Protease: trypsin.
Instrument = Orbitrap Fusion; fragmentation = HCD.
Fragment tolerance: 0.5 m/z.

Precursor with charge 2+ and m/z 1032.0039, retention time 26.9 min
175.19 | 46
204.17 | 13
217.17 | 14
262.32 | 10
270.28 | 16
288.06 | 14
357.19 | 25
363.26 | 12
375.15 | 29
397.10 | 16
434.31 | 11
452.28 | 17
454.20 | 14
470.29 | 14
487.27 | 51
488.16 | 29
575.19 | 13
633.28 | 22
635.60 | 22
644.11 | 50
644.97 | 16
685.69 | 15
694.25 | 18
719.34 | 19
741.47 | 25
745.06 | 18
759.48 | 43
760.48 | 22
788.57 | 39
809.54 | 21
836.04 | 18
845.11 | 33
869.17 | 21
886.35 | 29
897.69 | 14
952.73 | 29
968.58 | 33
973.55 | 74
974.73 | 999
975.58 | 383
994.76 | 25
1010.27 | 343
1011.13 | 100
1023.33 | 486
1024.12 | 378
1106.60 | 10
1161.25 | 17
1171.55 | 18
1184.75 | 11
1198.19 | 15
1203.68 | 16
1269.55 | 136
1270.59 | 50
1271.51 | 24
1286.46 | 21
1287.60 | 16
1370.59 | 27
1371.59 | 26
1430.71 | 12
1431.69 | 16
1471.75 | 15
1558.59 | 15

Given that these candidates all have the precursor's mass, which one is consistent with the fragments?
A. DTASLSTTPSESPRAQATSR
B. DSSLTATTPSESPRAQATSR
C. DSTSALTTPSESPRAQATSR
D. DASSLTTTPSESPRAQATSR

Candidate A. Count the b and y ions that match: 20 for A, 14 for B, 14 for C and 14 for D.

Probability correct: 99%
Matched peaks: [(175.19, "y1"), (357.19, "b4-H2O"), (375.15, "b4"), (633.28, "y6"), (644.11, "y12++"), (759.48, "b8-H2O"), (760.48, "b8-H2O M+1"), (788.57, "y15++"), (845.11, "y16++"), (886.35, "y8"), (973.55, "y9"), (974.73, "y19++"), (1023.33, "p-H2O++"), (1269.55, "y12-NH3"), (1270.59, "y12-NH3 M+1"), (1286.46, "y12"), (1287.60, "y12 M+1"), (1370.59, "y13-NH3"), (1371.59, "y13-NH3 M+1"), (1430.71, "b14")]